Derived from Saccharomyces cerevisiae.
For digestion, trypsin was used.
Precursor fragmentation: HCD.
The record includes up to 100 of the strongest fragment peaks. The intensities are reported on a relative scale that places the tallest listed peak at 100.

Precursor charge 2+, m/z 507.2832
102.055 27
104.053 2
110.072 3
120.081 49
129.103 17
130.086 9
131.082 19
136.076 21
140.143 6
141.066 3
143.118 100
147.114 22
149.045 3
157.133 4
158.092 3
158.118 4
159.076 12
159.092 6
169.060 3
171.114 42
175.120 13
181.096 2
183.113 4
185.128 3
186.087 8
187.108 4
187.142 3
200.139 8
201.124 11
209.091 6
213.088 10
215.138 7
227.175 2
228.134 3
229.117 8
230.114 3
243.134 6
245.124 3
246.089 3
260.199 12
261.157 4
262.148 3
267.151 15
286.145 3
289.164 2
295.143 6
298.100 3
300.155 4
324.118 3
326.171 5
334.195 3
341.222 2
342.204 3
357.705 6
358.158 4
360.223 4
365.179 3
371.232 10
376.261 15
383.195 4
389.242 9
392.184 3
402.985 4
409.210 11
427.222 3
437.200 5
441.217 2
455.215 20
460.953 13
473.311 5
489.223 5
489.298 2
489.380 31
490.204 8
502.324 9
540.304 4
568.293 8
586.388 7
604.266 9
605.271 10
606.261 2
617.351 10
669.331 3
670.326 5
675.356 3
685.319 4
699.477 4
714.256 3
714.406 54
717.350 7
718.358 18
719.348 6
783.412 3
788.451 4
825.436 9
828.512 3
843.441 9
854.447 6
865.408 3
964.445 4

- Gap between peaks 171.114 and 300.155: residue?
  Observed 129.041, residue mass 129.043, matched to glutamate (E).

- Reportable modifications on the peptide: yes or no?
  Modifications to report: none.

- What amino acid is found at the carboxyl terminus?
  K (lysine).

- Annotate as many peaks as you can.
  147.114  y1
260.199  y2
389.242  y3
502.324  y4
617.351  y5
714.406  y6
357.705  y6^2
843.441  y7
171.114  b2
300.155  b3
129.103  y1-H2O
130.086  y1-NH3
371.232  y3-H2O
825.436  y7-H2O
143.118  a2
326.171  internal-PDI
455.215  internal-LEPD
102.055  imm(E)

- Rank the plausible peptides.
  GLEPDIELK
Probability: 99%

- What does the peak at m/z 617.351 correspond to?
  m/z 617.351 is y5: the last 5 residues (DIELK), charge 1+.

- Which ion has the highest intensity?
  m/z 143.118 corresponds to a2, i.e. the first 2 residues (GL), charge 1+, minus CO.

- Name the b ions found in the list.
  b2 and b3.

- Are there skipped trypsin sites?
  The peptide contains none.